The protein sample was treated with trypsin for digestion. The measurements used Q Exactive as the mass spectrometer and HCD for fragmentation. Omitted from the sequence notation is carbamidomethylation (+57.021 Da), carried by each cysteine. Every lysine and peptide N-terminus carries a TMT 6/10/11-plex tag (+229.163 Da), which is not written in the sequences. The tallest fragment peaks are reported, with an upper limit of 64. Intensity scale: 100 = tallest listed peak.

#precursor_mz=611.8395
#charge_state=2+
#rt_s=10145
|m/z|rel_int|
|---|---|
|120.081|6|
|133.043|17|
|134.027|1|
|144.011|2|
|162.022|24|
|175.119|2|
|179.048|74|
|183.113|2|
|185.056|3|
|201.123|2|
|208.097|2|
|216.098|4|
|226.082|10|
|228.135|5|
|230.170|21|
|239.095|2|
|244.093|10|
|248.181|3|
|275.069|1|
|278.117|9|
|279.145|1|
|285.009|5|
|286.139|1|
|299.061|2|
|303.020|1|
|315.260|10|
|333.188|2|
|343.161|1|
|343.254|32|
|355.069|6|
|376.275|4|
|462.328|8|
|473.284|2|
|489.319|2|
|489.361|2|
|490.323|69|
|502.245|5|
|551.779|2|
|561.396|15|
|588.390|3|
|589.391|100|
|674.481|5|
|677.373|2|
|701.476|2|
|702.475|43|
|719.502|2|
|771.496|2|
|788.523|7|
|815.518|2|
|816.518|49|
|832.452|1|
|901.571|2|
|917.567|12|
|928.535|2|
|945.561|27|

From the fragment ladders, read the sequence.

The neutral mass of the precursor (m/z 611.8395, 2+) is 1221.664 Da.

Start at 1.007 (a proton) and follow the b series from the N-terminus:
b1 343.254: +342.247 = L/I with the terminal +229.16
b2 490.323: +147.069 = F
b3 589.391: +99.068 = V
b4 702.475: +113.084 = L/I
b5 816.518: +114.043 = N
b6 945.561: +129.043 = E
What is left from the last b ion to MH+ less water: 259.10 = a gap that could be C(+57.02) + V, or M + Q

Together the steps give LFVLNE<gap 259.10>, with each open stretch written as its mass. L = Leu or Ile.

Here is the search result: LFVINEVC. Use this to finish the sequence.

- VC[Carbamidomethyl]: calculated 259.099, observed 259.10
The whole peptide comes to 1221.663 Da, against 1221.664 measured.

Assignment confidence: secure
Fragment ions:
589.391: b3
179.048: y1
490.323: b2
816.518: b5
702.475: b4
343.254: b1
945.561: b6
230.170: cleaved tag
133.043: immonium C(cam)
561.396: a3
917.567: a6
244.093: internal NE
315.260: a1
226.082: internal NE-H2O
278.117: y2
462.328: a2
788.523: a5
120.081: immonium F
674.481: a4
228.135: internal IN
216.098: internal NE-CO
928.535: b6-NH3
343.161: internal NEV